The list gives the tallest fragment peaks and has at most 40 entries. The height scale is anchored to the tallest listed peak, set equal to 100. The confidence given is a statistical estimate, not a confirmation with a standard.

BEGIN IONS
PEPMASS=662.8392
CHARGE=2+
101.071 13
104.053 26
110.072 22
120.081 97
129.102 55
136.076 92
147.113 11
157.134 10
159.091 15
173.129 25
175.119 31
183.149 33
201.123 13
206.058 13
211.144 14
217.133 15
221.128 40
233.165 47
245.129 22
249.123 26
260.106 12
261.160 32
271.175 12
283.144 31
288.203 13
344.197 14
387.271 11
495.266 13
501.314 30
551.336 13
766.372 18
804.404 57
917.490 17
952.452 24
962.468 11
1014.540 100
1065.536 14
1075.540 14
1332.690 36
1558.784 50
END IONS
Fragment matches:
y(1)	175.119
y(2)	288.203
y(7)	804.404
y(8)	917.490
y(9)	1014.540
y(2)-NH3	271.175
a(2)	283.144
Imm-F	120.081
Imm-Y	136.076
Best match: FYPLGLC[+57.0215]DAIR
Conf.: 0.99
Modified residues: carbamidomethylation on C7
Calculated mass: 1323.6645 Da
Error: -0.5 ppm
Share of listed intensity explained: 39%
Bond coverage: 5 of 10
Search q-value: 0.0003
Stretches of unproven order: F1-Y2, G5-A9

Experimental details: Species of origin: Nematostella vectensis. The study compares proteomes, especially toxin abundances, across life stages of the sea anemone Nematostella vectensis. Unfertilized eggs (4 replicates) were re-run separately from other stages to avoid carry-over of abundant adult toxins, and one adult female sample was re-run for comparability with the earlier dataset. enzyme=trypsin. Instrument | Q Exactive. Fragments with a clear isotope pattern were recalculated as singly charged ions.